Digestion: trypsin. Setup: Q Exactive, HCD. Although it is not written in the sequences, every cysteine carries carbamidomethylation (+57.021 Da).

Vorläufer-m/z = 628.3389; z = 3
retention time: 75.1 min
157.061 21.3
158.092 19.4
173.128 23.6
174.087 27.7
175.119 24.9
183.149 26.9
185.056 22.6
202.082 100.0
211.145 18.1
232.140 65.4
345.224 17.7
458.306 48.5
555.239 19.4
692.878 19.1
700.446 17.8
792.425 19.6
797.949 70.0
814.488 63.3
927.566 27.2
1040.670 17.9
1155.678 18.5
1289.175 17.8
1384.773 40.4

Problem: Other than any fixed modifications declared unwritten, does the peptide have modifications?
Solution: Yes, it has a diglycine remnant of ubiquitin on K12.

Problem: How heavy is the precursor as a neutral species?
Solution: Subtract 1.00728 from the m/z and multiply the result by 3: 1881.995 Da.

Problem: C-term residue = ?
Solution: The residue is arginine (R).

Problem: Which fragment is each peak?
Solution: {"158.09": "y1-NH3", "174.09": "a2", "175.12": "y1", "183.15": "internal PL-CO", "185.06": "b2-NH3", "202.08": "b2", "211.15": "internal PL", "232.14": "y2", "345.22": "y3", "458.31": "y4", "555.24": "internal PLNDD", "692.88": "y11 2+", "700.45": "y5", "797.95": "y13 2+", "814.49": "y6", "927.57": "y7", "1155.68": "y9"}

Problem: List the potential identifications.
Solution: {"NSSPLNDDLLNK[GG]LIGR": 0.99}

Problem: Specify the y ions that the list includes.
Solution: y1, y2, y3, y4, y5, y6, y7, y9, y11 and y13.